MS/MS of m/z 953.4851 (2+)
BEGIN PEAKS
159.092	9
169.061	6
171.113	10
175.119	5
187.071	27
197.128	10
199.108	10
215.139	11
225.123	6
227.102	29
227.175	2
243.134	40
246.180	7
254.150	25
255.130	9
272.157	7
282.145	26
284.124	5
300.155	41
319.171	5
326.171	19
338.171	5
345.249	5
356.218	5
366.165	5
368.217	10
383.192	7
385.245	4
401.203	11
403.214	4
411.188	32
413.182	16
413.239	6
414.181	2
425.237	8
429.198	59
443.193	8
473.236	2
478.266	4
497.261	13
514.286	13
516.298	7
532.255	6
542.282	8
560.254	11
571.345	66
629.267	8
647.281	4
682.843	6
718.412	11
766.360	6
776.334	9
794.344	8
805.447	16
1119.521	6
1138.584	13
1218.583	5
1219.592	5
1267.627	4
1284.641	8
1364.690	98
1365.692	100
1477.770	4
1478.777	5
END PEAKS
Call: EGLEIPEWFSFPEVVK 99%
Modified residues: none; Chemical formula: C92H132N18O26; Calculated mass: 1904.9560 Da; Explained intensity: 80%; Cleavages seen: 11 of 15; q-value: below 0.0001; Source protein: Adenylyl-sulfate kinase (sat, Q5LV02); Position in protein: 365-380; Taxon: Ruegeria pomeroyi; Measured neutral mass: 1904.956 Da
What each peak is: 246.180 is y2 | 345.249 is y3 | 571.345 is y5 | 718.412 is y6 | 805.447 is y7 | 1138.584 is y9 | 1267.627 is y10 | 1364.690 is y11 | 682.843 is y11++ | 1477.770 is y12 | 187.071 is b2 | 300.155 is b3 | 429.198 is b4 | 542.282 is b5 | 169.061 is b2-H2O | 282.145 is b3-H2O | 411.188 is b4-H2O | 272.157 is a3 | 401.203 is a4 | 514.286 is a5 | 171.113 is internal GL | 199.108 is internal PE-CO | 215.139 is internal LE-CO | 225.123 is internal LE-H2O | 227.102 is internal PE | 243.134 is internal LE | 326.171 is internal PEV | 356.218 is internal LEI | 413.182 is internal PEW | 413.239 is internal GLEI | 425.237 is internal PEVV | 473.236 is internal FPEV | 560.254 is internal PEWF | 647.281 is internal PEWFS | 159.092 is imm W | 1365.692 is y11 iso1 | 1478.777 is y12 iso1

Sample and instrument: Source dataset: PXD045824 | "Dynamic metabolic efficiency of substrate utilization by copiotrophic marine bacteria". Organisms in this study: Alteromonas macleodii and Ruegeria pomeroyi DSS-3. Experimental condition: strain: DSS-3; material: cells; medium: acetate. Peptides were generated by digestion with trypsin. Instrument used: Orbitrap Fusion.